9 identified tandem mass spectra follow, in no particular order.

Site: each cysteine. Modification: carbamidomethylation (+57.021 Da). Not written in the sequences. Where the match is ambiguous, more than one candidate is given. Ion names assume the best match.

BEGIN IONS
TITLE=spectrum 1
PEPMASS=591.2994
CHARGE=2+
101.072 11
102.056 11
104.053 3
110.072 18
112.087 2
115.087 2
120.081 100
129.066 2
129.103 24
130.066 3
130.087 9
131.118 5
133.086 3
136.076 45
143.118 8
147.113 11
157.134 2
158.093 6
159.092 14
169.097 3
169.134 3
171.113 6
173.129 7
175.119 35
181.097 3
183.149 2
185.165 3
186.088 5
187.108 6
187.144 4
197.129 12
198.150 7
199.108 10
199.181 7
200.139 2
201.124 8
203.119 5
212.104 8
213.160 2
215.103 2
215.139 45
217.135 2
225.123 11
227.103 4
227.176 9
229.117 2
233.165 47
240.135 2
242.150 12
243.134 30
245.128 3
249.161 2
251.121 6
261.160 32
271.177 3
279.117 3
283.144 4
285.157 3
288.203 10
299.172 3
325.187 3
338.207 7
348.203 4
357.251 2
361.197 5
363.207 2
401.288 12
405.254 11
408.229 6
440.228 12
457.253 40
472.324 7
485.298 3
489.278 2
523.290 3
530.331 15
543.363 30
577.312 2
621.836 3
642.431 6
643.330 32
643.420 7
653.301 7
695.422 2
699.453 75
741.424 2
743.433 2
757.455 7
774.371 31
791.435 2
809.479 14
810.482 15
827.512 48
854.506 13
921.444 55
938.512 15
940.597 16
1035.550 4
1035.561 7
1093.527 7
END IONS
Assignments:
mz,ion
104.053,immonium M
112.087,immonium R-NH3
120.081,immonium F
158.093,y1-NH3
159.092,immonium W
175.119,y1
233.165,a2
261.160,b2
408.229,b3
440.228,y4-NH3
457.253,y4
643.330,y5
774.371,y6
921.444,y7
Candidate peptides: {"FLFMWPNAR": "99%"}
PTMs: none
Calculated mass: 1180.5852 Da
Taxon: Trypanosoma brucei

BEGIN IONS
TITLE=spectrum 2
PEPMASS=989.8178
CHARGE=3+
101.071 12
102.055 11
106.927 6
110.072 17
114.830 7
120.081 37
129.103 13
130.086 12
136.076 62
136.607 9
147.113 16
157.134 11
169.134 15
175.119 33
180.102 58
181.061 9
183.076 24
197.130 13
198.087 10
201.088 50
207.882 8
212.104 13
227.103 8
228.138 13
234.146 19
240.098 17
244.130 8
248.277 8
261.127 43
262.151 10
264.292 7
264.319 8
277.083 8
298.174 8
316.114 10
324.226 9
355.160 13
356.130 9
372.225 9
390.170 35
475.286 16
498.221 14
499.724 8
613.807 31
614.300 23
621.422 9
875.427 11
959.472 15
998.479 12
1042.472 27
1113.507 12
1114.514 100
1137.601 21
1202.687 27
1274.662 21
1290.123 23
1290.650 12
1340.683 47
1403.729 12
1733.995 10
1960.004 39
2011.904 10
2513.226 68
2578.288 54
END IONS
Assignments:
mz,ion
101.071,immonium Q
102.055,immonium E
110.072,immonium H
120.081,immonium F
136.076,immonium Y
175.119,y1
197.130,b2-CH4SO
261.127,b2
372.225,y3-NH3
390.170,b3
1137.601,y11
1274.662,y12
1290.123,b23^2+
1403.729,y13
1960.004,y18
2578.288,y23
Candidate peptides: {"LM[+15.9949]EPM[+15.9949]FQVDIQTVEHAMGGIYGVLTR": "90%"}
PTMs: oxidation on M2 and oxidation on M5
Calculated mass: 2966.4340 Da
Taxon: Trypanosoma brucei

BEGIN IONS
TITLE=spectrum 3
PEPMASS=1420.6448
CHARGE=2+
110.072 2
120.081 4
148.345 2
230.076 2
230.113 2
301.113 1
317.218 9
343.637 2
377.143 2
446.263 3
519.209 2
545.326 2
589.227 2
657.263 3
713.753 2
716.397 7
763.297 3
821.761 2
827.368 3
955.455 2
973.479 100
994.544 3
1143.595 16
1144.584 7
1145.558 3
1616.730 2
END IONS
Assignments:
mz,ion
120.081,immonium F
230.076,ND internal
230.113,b3
301.113,NDA internal
317.218,y3
446.263,y4
545.326,y5
589.227,b6-NH3
657.263,PCGNVE internal
716.397,y7
955.455,y9-H2O
973.479,y9
1143.595,y11
Candidate peptides: {"SAAFNDAFDADVCEALGLPCGNVEGIK": "90%"}
PTMs: only the fixed ones
Calculated mass: 2839.2793 Da
Taxon: Trypanosoma brucei

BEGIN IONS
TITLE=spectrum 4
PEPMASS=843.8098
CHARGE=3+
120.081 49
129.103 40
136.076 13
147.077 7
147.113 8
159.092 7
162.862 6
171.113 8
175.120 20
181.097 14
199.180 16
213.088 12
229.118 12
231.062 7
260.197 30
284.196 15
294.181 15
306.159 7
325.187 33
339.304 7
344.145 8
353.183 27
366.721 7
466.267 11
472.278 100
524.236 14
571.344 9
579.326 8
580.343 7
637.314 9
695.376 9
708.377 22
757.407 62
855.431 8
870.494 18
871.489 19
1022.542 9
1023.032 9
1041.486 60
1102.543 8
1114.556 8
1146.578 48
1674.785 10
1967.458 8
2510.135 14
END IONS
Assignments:
mz,ion
129.103,y1-H2O
147.113,y1
231.062,b2
260.197,y2
284.196,LLG internal
344.145,b3
472.278,y4
524.236,b5-H2O
571.344,y5
580.343,PLLQQ internal
637.314,b6-H2O
757.407,y7
870.494,y8
Candidate peptides: {"DDLPTIPLLQQQALLLGEVPDLK": "90%"}
PTMs: none
Calculated mass: 2528.4102 Da
Taxon: Trypanosoma brucei

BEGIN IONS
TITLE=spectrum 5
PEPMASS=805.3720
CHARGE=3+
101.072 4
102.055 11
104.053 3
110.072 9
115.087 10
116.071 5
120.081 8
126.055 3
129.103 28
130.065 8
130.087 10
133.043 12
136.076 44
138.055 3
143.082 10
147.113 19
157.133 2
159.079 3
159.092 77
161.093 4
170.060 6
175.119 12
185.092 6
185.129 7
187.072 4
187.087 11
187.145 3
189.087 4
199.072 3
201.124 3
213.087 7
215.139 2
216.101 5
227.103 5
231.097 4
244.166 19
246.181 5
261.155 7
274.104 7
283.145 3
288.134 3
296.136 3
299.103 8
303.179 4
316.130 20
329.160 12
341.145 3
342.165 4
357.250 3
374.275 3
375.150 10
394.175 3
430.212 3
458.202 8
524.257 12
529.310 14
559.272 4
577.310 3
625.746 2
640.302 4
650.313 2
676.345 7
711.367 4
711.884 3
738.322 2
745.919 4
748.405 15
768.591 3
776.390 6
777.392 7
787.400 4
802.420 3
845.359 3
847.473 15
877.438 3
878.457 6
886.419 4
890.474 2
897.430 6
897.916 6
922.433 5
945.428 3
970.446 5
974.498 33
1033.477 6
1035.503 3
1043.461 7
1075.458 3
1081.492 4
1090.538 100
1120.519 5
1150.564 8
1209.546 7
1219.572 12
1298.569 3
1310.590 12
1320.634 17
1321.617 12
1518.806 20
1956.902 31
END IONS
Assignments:
mz,ion
102.055,immonium E
115.087,a2
129.103,y1-H2O
130.087,y1-NH3
136.076,immonium Y
143.082,b2
147.113,y1
159.092,immonium W
161.093,TS-CO internal
185.092,PD-CO internal
187.072,DA internal
189.087,TS internal
201.124,VT internal
213.087,PD internal
227.103,EP internal
231.097,TE internal
246.181,y2
274.104,SDA internal
288.134,WE-CO internal
316.130,WE internal
329.160,b3
357.250,y3-NH3
374.275,y3
375.150,TSDA internal
458.202,b4
878.457,y8
897.430,y17^2+
970.446,y18-NH3^2+
1043.461,y19^2+
1090.538,y10
1219.572,y11
1320.634,y12
1956.902,y18
Candidate peptides: {"AAWEYTSDAVTEPDNSSTDKVK": "99%"}
PTMs: none
Calculated mass: 2413.0921 Da
Taxon: Trypanosoma brucei

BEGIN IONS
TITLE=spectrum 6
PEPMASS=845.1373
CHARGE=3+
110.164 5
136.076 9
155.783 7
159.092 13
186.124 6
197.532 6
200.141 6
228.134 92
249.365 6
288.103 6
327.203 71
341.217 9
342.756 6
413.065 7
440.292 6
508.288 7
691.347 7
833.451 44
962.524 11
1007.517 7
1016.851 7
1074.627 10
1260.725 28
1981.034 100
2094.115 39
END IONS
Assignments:
mz,ion
136.076,immonium Y
200.141,a2
228.134,b2
327.203,b3
440.292,b4
508.288,y4
833.451,y7
962.524,y17^2+
1074.627,y9
1260.725,y11
1981.034,y18
2094.115,y19
Candidate peptides: {"INVLLGDYNSALSVLKPLDIYGR": "90%"}
PTMs: none
Calculated mass: 2532.3952 Da
Taxon: Trypanosoma brucei

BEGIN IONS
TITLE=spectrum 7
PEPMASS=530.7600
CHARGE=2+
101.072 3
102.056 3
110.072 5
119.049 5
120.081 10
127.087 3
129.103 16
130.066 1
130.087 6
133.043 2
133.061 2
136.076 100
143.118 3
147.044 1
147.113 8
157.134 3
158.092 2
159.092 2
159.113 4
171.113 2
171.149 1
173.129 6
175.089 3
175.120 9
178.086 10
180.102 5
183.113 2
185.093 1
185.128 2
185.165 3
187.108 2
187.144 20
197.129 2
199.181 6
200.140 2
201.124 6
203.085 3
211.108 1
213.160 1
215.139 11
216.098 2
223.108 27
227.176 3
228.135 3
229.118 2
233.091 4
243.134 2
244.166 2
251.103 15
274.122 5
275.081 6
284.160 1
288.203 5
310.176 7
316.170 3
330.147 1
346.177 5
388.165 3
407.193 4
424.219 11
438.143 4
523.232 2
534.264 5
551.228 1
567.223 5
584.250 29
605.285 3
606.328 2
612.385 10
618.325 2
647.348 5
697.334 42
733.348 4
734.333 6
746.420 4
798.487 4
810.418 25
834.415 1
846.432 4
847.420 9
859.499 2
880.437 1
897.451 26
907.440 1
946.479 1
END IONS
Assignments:
mz,ion
129.103,y1-H2O
130.087,y1-NH3
133.043,immonium C(cam)
136.076,immonium Y
147.113,y1
173.129,SI-CO internal
183.113,SI-H2O internal
199.181,IL-CO internal
201.124,SI internal
223.108,a2
227.176,IL internal
233.091,b2-H2O
251.103,b2
274.122,LC internal
275.081,CN internal
310.176,y2
346.177,b3-H2O
388.165,LCN internal
407.193,y3-NH3
424.219,y3
438.143,CNY internal
551.228,LCNY internal
567.223,y4-NH3
584.250,y4
697.334,y5
810.418,y6
897.451,y7
Candidate peptides: {"YSILCNYK": "99%"}
PTMs: only the fixed ones
Calculated mass: 1059.5059 Da

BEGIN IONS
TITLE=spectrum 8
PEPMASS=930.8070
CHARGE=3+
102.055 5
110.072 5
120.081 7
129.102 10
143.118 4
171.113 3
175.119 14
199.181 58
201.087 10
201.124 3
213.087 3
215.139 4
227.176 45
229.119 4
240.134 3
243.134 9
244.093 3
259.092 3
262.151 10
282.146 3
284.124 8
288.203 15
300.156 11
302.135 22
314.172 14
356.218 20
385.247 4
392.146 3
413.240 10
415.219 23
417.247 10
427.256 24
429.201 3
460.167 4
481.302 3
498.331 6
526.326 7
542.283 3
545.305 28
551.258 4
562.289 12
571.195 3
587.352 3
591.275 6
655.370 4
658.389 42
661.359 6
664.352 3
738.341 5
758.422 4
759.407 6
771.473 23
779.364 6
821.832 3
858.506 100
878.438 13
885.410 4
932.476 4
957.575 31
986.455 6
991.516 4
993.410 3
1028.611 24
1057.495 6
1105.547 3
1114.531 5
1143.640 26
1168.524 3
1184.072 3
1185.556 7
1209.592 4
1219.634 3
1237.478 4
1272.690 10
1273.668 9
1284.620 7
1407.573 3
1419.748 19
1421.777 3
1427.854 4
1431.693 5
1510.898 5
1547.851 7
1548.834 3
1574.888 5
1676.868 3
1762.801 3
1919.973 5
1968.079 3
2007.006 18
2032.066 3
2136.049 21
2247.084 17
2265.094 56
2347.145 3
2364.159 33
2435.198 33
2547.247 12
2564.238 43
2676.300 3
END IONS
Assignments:
mz,ion
102.055,immonium E
120.081,immonium F
143.118,AV-CO internal
171.113,AV internal
175.119,y1
199.181,a2
201.087,EA internal
201.124,SL internal
215.139,LE-CO internal
227.176,b2
229.119,VE internal
243.134,LE internal
244.093,NE internal
259.092,EE internal
282.146,EAV-H2O internal
288.203,y2
300.156,EAV internal
314.172,LEA internal
356.218,b3
392.146,FED internal
413.240,LEAV internal
417.247,y3
427.256,b4
429.201,EAVE internal
460.167,EESN internal
498.331,a5
526.326,b5
545.305,y4
655.370,b6
658.389,y5
771.473,y6
858.506,y7
957.575,y8
1028.611,y9
1114.531,b10
1143.640,y10
1209.592,y21-NH3^2+
1272.690,y11
1419.748,y12
1547.851,y13
1762.801,b15
1919.973,y16
2007.006,y17
2136.049,y18
2247.084,y19-H2O
2265.094,y19
2347.145,y20-NH3
2364.159,y20
2435.198,y21
2564.238,y22
Candidate peptides: {"LLEAVEESNEEKFEDAVSLLQELR": "99%"}
PTMs: none
Calculated mass: 2789.3971 Da
Taxon: Trypanosoma brucei

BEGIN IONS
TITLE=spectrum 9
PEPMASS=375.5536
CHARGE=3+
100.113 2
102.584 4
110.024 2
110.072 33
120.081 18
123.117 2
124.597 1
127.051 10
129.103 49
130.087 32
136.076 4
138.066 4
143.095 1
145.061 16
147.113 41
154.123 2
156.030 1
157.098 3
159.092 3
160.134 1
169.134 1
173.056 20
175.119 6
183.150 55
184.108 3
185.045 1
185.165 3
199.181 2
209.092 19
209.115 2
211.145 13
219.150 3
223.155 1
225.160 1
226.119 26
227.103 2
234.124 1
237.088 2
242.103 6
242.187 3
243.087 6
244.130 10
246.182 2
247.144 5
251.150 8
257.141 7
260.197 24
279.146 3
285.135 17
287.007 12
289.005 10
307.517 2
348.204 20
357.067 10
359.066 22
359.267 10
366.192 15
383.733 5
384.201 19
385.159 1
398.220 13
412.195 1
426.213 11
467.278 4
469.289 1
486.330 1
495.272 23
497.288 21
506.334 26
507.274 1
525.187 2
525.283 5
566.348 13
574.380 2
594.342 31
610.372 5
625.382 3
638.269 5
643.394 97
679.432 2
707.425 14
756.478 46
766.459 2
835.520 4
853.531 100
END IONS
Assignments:
mz,ion
110.072,immonium H
120.081,immonium F
129.103,y1-H2O
130.087,y1-NH3
145.061,a2
147.113,y1
157.098,GV internal
173.056,b2
183.150,PL-CO internal
211.145,PL internal
219.150,FV-CO internal
223.155,LH-CO internal
242.187,y2-H2O
244.130,a3
247.144,FV internal
251.150,LH internal
257.141,HF-CO internal
260.197,y2
285.135,HF internal
348.204,PLH internal
359.267,y3
384.201,HFV internal
398.220,LHF internal
495.272,PLHF internal
497.288,LHFV internal
506.334,y4
594.342,PLHFV internal
643.394,y5
707.425,PLHFVL internal
756.478,y6
853.531,y7
Candidate peptides: {"DGVPLHFVLK": "99%"}
PTMs: none
Calculated mass: 1123.6390 Da
Taxon: Trypanosoma brucei

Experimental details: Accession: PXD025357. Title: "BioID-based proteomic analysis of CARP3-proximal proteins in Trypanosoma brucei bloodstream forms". Sampled organism(s): Trypanosoma brucei. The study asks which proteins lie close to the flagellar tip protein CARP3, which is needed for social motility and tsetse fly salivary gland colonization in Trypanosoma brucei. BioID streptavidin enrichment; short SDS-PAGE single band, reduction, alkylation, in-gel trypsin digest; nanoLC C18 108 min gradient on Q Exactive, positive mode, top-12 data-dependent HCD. The digestion used trypsin. Instrument | Q Exactive. Fragment m/z values are singly charged equivalents where a charge could be assigned, and as recorded otherwise.